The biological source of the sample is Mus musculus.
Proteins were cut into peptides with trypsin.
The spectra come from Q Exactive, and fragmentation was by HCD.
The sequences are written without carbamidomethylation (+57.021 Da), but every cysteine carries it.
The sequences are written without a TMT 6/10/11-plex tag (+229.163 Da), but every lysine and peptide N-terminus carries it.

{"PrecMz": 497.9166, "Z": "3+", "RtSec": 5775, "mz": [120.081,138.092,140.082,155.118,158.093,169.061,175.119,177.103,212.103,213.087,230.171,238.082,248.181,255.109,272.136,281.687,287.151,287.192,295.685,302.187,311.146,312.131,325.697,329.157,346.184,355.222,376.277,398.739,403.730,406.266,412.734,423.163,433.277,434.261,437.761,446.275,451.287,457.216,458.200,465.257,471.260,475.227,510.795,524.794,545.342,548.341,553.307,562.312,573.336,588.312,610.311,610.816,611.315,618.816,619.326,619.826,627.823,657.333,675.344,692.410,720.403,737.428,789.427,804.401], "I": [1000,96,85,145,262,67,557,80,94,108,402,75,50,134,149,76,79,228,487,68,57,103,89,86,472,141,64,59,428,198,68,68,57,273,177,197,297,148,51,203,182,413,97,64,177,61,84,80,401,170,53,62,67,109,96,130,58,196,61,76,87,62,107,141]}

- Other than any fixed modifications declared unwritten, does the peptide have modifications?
  Yes, the peptide is modified: phosphorylation on S5.

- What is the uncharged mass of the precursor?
  1490.728 Da. Working: subtract the proton mass 1.00728 from the m/z, then multiply by 3.

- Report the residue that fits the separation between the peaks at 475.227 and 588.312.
  Gap of 113.085 observed, consistent with residue mass 113.084 for leucine or isoleucine (L/I).

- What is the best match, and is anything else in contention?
  GFRFS[Phospho]IEGNR (confidence 99%)

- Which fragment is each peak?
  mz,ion
120.081,imm. F
158.093,y1-NH3
175.119,y1
230.171,tag ion
272.136,y2-NH3
287.192,b1
295.685,b3^2
329.157,y3-NH3
346.184,y3
403.730,b5-H3PO4^2
406.266,a2
434.261,b2
457.216,y4-H2O
458.200,y4-NH3
465.257,parent-H3PO4^3
475.227,y4
524.794,b7-H3PO4^2
553.307,b8-H3PO4^2
573.336,b3-NH3
588.312,y5
657.333,y6-H3PO4
720.403,b4-NH3
737.428,b4
804.401,y7-H3PO4

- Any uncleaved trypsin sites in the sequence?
  1 missed, following R3.

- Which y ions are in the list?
  y1, y3, y4 and y5.

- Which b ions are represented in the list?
  b1, b2, b3 and b4.

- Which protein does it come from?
  Sodium channel protein type 1 subunit alpha (Scn1a, A2APX8), residues 533 to 542.